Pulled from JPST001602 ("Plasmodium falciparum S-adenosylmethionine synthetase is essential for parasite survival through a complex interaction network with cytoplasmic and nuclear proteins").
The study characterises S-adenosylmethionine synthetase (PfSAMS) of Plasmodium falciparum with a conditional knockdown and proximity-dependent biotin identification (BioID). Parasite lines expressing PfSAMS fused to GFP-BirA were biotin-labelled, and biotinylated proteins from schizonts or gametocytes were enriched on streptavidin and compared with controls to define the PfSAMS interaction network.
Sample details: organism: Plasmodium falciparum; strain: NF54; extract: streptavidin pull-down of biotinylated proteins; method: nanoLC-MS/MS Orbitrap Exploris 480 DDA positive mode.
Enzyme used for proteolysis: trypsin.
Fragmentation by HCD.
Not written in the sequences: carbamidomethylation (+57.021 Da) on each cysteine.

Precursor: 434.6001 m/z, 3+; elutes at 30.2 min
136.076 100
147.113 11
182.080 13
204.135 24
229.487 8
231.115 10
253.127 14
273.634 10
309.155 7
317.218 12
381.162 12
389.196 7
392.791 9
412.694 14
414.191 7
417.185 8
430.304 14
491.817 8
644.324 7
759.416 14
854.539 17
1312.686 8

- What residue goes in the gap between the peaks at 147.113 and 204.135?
  gap=57.022; residue=glycine (G); residue mass=57.021

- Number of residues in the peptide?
  Peptide length = 12 residues.

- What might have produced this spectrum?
  YGVKPDVILLGK (confident, 99%)

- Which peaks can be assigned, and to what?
  147.11,y1+
204.14,y2+
317.22,y3+
430.30,y4+
854.54,y8+
491.82,y9++
759.42,b7+
136.08,Imm-Y